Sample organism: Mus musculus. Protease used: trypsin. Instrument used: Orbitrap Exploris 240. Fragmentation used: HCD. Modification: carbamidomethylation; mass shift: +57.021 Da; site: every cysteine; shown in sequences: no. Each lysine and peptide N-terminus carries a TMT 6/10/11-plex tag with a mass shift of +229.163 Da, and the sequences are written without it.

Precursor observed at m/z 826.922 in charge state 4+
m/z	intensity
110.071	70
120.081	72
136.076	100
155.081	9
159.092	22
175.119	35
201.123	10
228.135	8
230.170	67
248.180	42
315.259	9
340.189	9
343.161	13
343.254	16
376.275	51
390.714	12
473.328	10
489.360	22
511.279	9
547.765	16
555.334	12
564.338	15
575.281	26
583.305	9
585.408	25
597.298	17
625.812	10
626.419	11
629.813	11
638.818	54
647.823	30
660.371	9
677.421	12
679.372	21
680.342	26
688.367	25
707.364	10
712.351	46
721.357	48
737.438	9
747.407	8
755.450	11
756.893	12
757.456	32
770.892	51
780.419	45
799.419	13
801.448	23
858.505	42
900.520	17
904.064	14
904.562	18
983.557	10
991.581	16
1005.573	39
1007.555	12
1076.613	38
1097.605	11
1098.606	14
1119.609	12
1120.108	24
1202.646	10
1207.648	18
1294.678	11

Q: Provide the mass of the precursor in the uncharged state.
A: By the relation M = (m/z − 1.00728) × 4, M is 3303.659 Da.

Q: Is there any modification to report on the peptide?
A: No, nothing to report.

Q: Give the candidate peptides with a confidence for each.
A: {"ASPGHTPGCVTFVLNDQSMAFTGDALLIR": "secure"}

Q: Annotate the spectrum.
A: imm. H at 110.071, imm. F at 120.081, int. PG at 155.081, y(1) at 175.119, int. VT at 201.123, int. LN at 228.135, cleaved tag at 230.170, b(5)²⁺ at 340.189, int. LND at 343.161, b(6)²⁺ at 390.714, b(9)²⁺ at 547.765, y(5) at 585.408, b(10)²⁺ at 597.298, b(11)-H2O²⁺ at 638.818, b(11)²⁺ at 647.823, b(5) at 679.372, b(12)-H2O²⁺ at 712.351, b(12)²⁺ at 721.357, y(7) at 757.456, b(13)²⁺ at 770.892, b(6) at 780.419, y(8) at 858.505, y(9) at 1005.573, y(10) at 1076.613, y(11) at 1207.648, y(12) at 1294.678